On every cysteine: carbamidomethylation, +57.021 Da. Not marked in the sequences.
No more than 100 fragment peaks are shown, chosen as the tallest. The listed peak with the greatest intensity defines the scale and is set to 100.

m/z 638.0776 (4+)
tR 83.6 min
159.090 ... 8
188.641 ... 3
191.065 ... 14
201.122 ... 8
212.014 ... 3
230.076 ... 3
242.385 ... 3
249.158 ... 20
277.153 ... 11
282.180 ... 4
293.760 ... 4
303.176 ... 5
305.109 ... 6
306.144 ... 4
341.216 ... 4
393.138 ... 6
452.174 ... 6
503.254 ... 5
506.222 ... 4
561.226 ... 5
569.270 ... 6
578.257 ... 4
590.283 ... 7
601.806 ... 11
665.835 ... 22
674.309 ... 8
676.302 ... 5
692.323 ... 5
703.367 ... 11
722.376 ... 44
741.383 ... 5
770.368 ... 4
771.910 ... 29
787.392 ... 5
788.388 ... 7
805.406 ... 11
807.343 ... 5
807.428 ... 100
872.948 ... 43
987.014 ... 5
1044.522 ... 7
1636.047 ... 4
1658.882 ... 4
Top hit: LSVYDNLMAVLQIRDDLSAEQR, 0.99
Modifications: none
Matched intensity: 70%
Cleavages seen: 12 of 21
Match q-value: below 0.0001
Order not fixed by the main ion series: L1-S2, V3-N6, I13-D16, A19-E20, Q21-R22
What each peak is: b2 at 201.122, internal-DN at 230.076, b3-H2O at 282.180, y2 at 303.176, internal-VLQ at 341.216, internal-YDN at 393.138, y4 at 503.254, internal-YDNL at 506.222, y5 at 590.283, y10++ at 601.806, y11++ at 665.835, b6-H2O at 674.309, b6 at 692.323, y6 at 703.367, y12++ at 722.376, y13++ at 771.910, b7-H2O at 787.392, b7 at 805.406, y14++ at 807.428, y15++ at 872.948

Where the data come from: Protease used: trypsin. Data were collected with HCD fragmentation on Orbitrap Fusion Lumos.